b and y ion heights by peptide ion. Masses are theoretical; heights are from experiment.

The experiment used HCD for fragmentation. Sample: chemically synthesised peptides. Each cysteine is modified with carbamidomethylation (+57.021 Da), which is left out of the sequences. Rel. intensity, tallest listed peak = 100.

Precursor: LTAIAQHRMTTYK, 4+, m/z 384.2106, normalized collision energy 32
147.113 38 y1
215.139 8 b2
286.176 2 b3
310.176 21 y2
400.210 3 y6(2+)
411.224 9 y3
416.889 7 y10(3+)
468.740 20 y7(2+)
512.271 3 y4
532.769 17 y8(2+)
568.287 100 y9(2+)
624.830 52 y10(2+)
643.312 6 y5
660.348 18 y11(2+)
799.413 9 y6
936.472 18 y7
1064.531 8 y8
1135.568 6 y9

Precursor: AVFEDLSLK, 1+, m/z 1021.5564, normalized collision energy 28
147.113 11 y1
171.113 12 b2
260.197 10 y2
318.181 24 b3
347.229 100 y3
447.224 19 b4
460.313 98 y4
562.251 81 b5
575.340 61 y5
675.335 58 b6
704.383 37 y6
762.367 53 b7
851.451 70 y7
875.451 15 b8

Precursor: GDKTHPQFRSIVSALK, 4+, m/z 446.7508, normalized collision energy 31
147.113 42 y1
173.056 8 b2
260.197 10 y2
270.132 11 b5(2+)
301.151 3 b3
331.234 2 y3
356.518 2 b9(3+)
382.688 2 b7(2+)
385.528 1 b10(3+)
402.198 6 b4
415.915 100 y11(3+)
418.266 12 y4
423.223 3 b11(3+)
456.246 6 b12(3+)
461.602 7 y12(3+)
485.256 20 b13(3+)
508.935 6 b14(3+)
510.814 20 y9(2+)
517.334 6 y5
537.982 15 y14(3+)
539.257 34 b5
574.843 25 y10(2+)
577.789 2 b10(2+)
623.369 57 y11(2+)
634.331 9 b11(2+)
683.865 10 b12(2+)
691.899 5 y12(2+)
727.381 24 b13(2+)
742.423 4 y13(2+)
762.900 27 b14(2+)